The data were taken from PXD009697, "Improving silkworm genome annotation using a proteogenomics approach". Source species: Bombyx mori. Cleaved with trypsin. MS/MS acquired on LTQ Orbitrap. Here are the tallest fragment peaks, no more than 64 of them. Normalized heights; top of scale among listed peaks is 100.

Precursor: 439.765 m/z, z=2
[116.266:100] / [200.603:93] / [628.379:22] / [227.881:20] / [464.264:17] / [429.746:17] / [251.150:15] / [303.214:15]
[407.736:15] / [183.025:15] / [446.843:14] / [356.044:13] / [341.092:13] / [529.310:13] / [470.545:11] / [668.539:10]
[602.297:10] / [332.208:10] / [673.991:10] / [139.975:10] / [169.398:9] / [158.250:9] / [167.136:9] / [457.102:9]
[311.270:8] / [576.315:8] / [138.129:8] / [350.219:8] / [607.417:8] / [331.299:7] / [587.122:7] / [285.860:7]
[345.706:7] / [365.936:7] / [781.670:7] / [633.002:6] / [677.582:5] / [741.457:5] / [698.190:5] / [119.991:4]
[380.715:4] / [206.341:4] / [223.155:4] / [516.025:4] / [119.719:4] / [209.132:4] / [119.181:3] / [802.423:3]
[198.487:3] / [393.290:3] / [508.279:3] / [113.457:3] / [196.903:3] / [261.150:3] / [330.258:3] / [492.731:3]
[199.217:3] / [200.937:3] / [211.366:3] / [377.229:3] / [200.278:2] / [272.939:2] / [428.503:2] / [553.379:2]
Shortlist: {"HLVPEKR": "95%"}
Modifications: none | Molecular formula: C39H67N13O10 | Calculated mass: 877.5134 Da | Matched intensity: 15% | Backbone bonds with an ion: 4 of 6 | Order not shown by the fragments: P4-E5, K6-R7
Assigned peaks:
* 628.38 = y5
* 251.15 = b2
* 303.21 = y2
* 529.31 = y4
* 332.21 = b3-H2O
* 576.32 = b5
* 350.22 = b3
* 741.46 = y6
* 223.16 = a2